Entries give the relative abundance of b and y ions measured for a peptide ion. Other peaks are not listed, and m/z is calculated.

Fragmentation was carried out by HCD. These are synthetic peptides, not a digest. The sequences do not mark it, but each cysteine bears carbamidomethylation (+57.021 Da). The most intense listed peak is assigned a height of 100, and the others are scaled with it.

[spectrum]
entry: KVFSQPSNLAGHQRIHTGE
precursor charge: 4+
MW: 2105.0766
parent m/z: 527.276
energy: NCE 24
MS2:
888.457 / 7.9 [b8]
866.430 / 2.6 [y16²⁺]
774.414 / 5.3 [b7]
758.884 / 84.2 [y14²⁺]
710.358 / 23.7 [y13²⁺]
666.842 / 89.5 [y12²⁺]
660.001 / 2.6 [y18³⁺]
653.682 / 2.6 [b18³⁺]
626.978 / 7.9 [y17³⁺]
609.821 / 39.5 [y11²⁺]
600.992 / 2.6 [b16³⁺]
590.330 / 52.6 [b5]
553.279 / 68.4 [y10²⁺]
517.760 / 23.7 [y9²⁺]
506.259 / 100.0 [y14³⁺]
501.274 / 10.5 [b9²⁺]
489.249 / 5.3 [y8²⁺]
462.271 / 7.9 [b4]
444.897 / 7.9 [y12³⁺]
444.732 / 2.6 [b8²⁺]
406.883 / 5.3 [y11³⁺]
387.711 / 15.8 [b7²⁺]
375.239 / 7.9 [b3]
356.690 / 5.3 [y6²⁺]
344.195 / 7.9 [b6²⁺]
306.130 / 2.6 [y3]
295.668 / 5.3 [b5²⁺]
228.171 / 5.3 [b2]
205.082 / 5.3 [y2]
148.060 / 21.1 [y1]

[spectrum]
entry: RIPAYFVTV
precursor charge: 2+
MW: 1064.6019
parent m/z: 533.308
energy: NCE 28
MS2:
948.530 / 14.0 [b8]
847.482 / 94.0 [b7]
748.414 / 100.0 [b6]
601.346 / 43.0 [b5]
474.769 / 23.0 [b8²⁺]
438.282 / 4.0 [b4]
424.245 / 7.0 [b7²⁺]
374.711 / 14.0 [b6²⁺]
318.202 / 3.0 [y3]
270.192 / 4.0 [b2]
219.134 / 71.0 [y2]
118.086 / 10.0 [y1]

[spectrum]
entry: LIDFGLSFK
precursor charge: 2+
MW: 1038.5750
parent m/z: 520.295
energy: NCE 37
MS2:
926.498 / 21.0 [y8]
813.414 / 100.0 [y7]
698.387 / 47.0 [y6]
551.319 / 38.0 [y5]
546.292 / 2.0 [b5]
494.297 / 13.0 [y4]
381.213 / 80.0 [y3]
342.202 / 10.0 [b3]
294.181 / 46.0 [y2]
227.175 / 24.0 [b2]
147.113 / 28.0 [y1]

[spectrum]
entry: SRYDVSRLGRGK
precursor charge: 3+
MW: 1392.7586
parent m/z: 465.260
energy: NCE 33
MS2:
708.331 / 6.0 [b6]
624.334 / 6.0 [b11²⁺]
621.299 / 16.0 [b5]
595.823 / 2.0 [b10²⁺]
575.820 / 58.0 [y10²⁺]
530.341 / 25.0 [y5]
522.231 / 100.0 [b4]
517.773 / 3.0 [b9²⁺]
494.288 / 13.0 [y9²⁺]
436.775 / 88.0 [y8²⁺]
432.720 / 13.0 [b7²⁺]
417.257 / 12.0 [y4]
387.241 / 2.0 [y7²⁺]
265.674 / 2.0 [y5²⁺]
261.619 / 3.0 [b4²⁺]
244.140 / 6.0 [b2]
204.134 / 6.0 [y2]
147.113 / 5.0 [y1]

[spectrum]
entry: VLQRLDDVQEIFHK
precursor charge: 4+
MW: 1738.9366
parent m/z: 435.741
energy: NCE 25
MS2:
939.526 / 3.0 [b8]
840.457 / 16.0 [b7]
801.425 / 16.0 [y6]
764.399 / 2.0 [y12²⁺]
700.370 / 3.0 [y11²⁺]
673.367 / 33.0 [y5]
655.359 / 6.0 [b11²⁺]
598.817 / 2.0 [b10²⁺]
565.777 / 2.0 [y9²⁺]
547.630 / 100.0 [y13³⁺]
544.324 / 20.0 [y4]
534.296 / 3.0 [b9²⁺]
509.935 / 93.0 [y12³⁺]
508.264 / 3.0 [y8²⁺]
470.267 / 3.0 [b8²⁺]
467.249 / 4.0 [y11³⁺]
450.751 / 10.0 [y7²⁺]
431.240 / 23.0 [y3]
420.732 / 11.0 [b7²⁺]
401.216 / 9.0 [y6²⁺]
337.187 / 3.0 [y5²⁺]
284.172 / 10.0 [y2]
272.666 / 3.0 [y4²⁺]
213.160 / 15.0 [b2]
147.113 / 6.0 [y1]

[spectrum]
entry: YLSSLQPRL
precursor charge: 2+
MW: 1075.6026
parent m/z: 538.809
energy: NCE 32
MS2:
913.547 / 10.0 [y8]
800.462 / 100.0 [y7]
713.430 / 13.0 [y6]
626.398 / 8.0 [y5]
513.314 / 10.0 [y4]
385.256 / 13.0 [y3]
364.187 / 2.0 [b3]
277.155 / 13.0 [b2]

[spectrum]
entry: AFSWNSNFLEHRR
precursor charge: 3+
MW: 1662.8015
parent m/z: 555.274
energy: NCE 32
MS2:
796.889 / 5.0 [y12²⁺]
723.355 / 100.0 [y11²⁺]
679.839 / 26.0 [y10²⁺]
586.800 / 27.0 [y9²⁺]
529.778 / 8.0 [y8²⁺]
486.262 / 2.0 [y7²⁺]
468.279 / 4.0 [y3]
306.145 / 2.0 [b3]
219.113 / 8.0 [b2]
175.119 / 5.0 [y1]

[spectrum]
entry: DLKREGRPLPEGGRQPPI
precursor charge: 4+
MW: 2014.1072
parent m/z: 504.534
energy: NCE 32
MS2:
724.410 / 2.0 [y7]
646.359 / 1.0 [b11²⁺]
596.339 / 11.0 [y16³⁺]
563.976 / 100.0 [b15³⁺]
533.312 / 6.0 [b9²⁺]
521.290 / 16.0 [b14³⁺]
431.242 / 2.0 [b11³⁺]
428.243 / 1.0 [b7²⁺]
388.228 / 2.0 [b10³⁺]
355.877 / 1.0 [b9³⁺]
326.207 / 5.0 [y3]
229.155 / 9.0 [y2]
132.102 / 2.0 [y1]